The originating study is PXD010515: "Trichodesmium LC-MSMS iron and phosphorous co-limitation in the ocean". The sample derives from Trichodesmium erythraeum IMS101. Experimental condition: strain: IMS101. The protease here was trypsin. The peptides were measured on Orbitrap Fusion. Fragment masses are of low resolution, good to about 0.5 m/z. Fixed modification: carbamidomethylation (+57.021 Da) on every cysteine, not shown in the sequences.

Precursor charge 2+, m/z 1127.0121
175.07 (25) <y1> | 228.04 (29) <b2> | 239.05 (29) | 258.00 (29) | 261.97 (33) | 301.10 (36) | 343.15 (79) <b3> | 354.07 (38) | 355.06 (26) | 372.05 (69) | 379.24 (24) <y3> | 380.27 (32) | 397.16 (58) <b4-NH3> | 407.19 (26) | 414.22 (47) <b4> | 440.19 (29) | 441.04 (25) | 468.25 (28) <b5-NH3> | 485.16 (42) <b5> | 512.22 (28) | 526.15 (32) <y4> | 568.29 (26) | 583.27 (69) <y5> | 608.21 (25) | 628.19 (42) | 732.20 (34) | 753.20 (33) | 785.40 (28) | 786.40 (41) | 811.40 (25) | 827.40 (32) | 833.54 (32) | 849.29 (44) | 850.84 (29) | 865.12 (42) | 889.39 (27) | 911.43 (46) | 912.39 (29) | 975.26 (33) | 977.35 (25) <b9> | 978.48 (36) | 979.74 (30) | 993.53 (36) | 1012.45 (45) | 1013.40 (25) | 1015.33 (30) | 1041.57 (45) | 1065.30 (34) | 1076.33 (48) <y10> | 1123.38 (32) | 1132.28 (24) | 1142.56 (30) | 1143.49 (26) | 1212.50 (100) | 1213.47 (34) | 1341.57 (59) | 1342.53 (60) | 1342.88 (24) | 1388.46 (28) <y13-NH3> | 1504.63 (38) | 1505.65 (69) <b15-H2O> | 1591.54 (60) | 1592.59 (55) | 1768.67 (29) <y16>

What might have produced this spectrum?
LNDAALSYEAETSSAM(ox)GFGFR
Chance of being right: 99%

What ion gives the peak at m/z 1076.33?
m/z 1076.33 is labelled y10, which refers to the last 10 residues (TSSAMGFGFR), charge 1+.

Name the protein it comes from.
Elongation factor 4 (lepA, Q112D2), residues 324 to 344.

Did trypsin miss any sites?
It has none.